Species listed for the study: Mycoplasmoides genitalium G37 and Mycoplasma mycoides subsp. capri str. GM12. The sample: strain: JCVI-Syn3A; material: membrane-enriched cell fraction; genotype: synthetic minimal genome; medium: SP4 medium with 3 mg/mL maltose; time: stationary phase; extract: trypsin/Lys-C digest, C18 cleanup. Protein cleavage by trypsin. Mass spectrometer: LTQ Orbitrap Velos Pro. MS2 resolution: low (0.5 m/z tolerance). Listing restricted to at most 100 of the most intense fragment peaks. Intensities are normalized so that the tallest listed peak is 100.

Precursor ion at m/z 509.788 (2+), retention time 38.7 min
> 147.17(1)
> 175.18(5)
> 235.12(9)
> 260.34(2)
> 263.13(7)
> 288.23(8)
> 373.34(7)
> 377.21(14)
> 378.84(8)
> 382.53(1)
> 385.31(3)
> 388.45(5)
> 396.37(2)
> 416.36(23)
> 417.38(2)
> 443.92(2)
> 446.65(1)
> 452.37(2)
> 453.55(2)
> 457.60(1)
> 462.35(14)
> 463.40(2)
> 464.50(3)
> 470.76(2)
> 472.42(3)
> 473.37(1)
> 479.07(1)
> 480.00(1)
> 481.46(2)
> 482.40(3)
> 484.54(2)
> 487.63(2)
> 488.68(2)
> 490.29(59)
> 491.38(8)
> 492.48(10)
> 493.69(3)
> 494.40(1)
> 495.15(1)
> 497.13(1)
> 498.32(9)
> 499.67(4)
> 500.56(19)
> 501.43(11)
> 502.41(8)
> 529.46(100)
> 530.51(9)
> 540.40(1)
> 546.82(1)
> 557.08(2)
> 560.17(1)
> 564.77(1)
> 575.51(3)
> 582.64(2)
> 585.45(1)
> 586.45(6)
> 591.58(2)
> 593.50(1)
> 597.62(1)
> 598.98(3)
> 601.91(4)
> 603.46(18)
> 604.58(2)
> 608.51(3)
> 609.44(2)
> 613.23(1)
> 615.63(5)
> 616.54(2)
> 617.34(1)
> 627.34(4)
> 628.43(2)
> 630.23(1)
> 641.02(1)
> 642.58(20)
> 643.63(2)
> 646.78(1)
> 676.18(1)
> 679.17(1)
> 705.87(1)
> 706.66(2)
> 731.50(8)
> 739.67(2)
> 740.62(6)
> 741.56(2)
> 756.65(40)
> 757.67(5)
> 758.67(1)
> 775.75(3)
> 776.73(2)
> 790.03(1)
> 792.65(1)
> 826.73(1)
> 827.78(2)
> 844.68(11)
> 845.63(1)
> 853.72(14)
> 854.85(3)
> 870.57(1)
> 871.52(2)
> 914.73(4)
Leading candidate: DFNIIQIR, secure
Modifications: none | Molecular formula: C46H75N13O13 | Theoretical neutral mass: 1017.5607 Da | Matched intensity: 65% | Bond coverage: 7 of 7 | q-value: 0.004
Peak annotations:
* 175.18 = y1
* 235.12 = a2
* 263.13 = b2
* 288.23 = y2
* 377.21 = b3
* 378.84 = y6++
* 416.36 = y3
* 417.38 = y3 isotope
* 452.37 = y7++
* 462.35 = a4
* 472.42 = b4-H2O
* 490.29 = b4
* 491.38 = b4 isotope
* 529.46 = y4
* 530.51 = y4 isotope
* 586.45 = b5-NH3
* 603.46 = b5
* 604.58 = b5 isotope
* 642.58 = y5
* 643.63 = y5 isotope
* 731.50 = b6
* 756.65 = y6
* 757.67 = y6 isotope
* 844.68 = b7
* 845.63 = b7 isotope